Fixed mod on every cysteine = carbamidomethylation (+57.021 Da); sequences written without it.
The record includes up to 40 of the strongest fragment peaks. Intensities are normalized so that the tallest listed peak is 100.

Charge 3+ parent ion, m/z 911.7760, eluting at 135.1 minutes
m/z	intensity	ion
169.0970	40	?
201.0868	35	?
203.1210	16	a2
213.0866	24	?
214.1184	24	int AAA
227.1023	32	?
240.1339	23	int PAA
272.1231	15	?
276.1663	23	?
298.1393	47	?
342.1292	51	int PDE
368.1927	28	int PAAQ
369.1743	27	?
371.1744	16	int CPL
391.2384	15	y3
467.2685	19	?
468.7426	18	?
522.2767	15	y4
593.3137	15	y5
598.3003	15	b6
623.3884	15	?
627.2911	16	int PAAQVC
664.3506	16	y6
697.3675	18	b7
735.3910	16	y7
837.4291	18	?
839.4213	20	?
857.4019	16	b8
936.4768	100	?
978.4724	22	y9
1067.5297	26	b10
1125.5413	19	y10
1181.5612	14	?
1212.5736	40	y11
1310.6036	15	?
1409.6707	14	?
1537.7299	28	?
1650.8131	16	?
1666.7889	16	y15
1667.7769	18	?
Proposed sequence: VMPAAQVCPLPDEISFDQAAAMMLK (very strong, 99%)
PTMs: only the fixed ones
Chemical formula: C119H193N29O36S4
Bonds covered: 12 of 24

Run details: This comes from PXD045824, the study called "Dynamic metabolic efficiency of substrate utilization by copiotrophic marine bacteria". Organisms in this study: Alteromonas macleodii and Ruegeria pomeroyi DSS-3. Sample details: strain: DSS-3; material: cells; medium: acetate. The sample was digested using trypsin. Source instrument: Orbitrap Fusion.